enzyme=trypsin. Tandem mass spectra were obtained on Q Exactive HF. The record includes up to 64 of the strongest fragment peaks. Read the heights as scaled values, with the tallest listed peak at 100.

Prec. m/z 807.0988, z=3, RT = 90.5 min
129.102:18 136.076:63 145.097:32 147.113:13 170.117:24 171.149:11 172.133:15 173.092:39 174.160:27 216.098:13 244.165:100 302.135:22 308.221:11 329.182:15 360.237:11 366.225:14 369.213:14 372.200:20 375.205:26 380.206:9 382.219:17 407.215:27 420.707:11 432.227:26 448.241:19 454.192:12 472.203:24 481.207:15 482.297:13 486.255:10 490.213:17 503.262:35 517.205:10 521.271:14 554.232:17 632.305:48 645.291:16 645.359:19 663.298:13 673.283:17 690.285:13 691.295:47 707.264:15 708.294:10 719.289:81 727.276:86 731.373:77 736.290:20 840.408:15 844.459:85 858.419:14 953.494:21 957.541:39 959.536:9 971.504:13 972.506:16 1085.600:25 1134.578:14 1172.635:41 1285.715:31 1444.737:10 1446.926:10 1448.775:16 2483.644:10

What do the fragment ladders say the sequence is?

The neutral mass calculated from the precursor m/z 807.0988 and charge 3+ is 2418.275 Da.

From a start of water plus a proton (19.018), the y ions read from the C-terminal end:
y1 147.113: +128.095 = K
y2 244.165: +97.052 = P
y3 375.205: +131.040 = M
y4 432.227: +57.022 = G
y5 503.262: +71.035 = A
y6 632.305: +129.043 = E
y7 731.373: +99.068 = V
y8 844.459: +113.086 = L/I
y9 957.541: +113.082 = L/I
y10 1085.600: +128.059 = Q
y11 1172.635: +87.035 = S
y12 1285.715: +113.080 = L/I
y13 1448.775: +163.060 = Y
Last y -> MH+ (whole peptide): 970.51 = a gap, not read here

Starting from a proton (1.007), the b series reads from the N-terminus:
b2 173.092: +172.085 = tentatively A + T, order unknown
b3 302.135: +129.043 = E
b5 490.213: +188.078 = tentatively G + M, or S + T, order unknown
b? 858.419: +368.206 = a gap, not read here
b? 971.504: +113.085 = L/I

Putting the steps together: <172.085>E<188.078><368.206>LYLSQLLVEAGMPK. This is not a full sequence. Each L may be isoleucine.

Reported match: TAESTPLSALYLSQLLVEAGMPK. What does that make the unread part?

172.085: TA, 172.085 by calculation
188.078: ST, 188.080 by calculation
368.206: PLSA, 368.206 by calculation
Its calculated mass is 2418.272 Da, and the precursor gives 2418.275.

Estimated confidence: secure
Peaks accounted for: y1+ +K at 147.113; y2+ +P at 244.165; y3+ +M at 375.205; y4+ +G at 432.227; y5+ +A at 503.262; y6+ +E at 632.305; y7+ +V at 731.373; y8+ +L at 844.459; y9+ +L at 957.541; y10+ +Q at 1085.600; y11+ +S at 1172.635; y12+ +L at 1285.715; y13+ +Y at 1448.775; b2+ +TA at 173.092; b3+ +E at 302.135; b5+ +ST at 490.213; b9+ at 858.419; b10+ +L at 971.504; y1-H2O+ at 129.102; b5-H2O+ at 472.203; b9-H2O+ at 840.408; b10-H2O+ at 953.494; b14-H2O+ at 1444.737; a2+ at 145.097; int SQ at 216.098; int LSQ at 329.182; int PLSA at 369.213; int PLSAL at 482.297; int PLSALY at 645.359; imm(Y) at 136.076; b10+ isotope at 972.506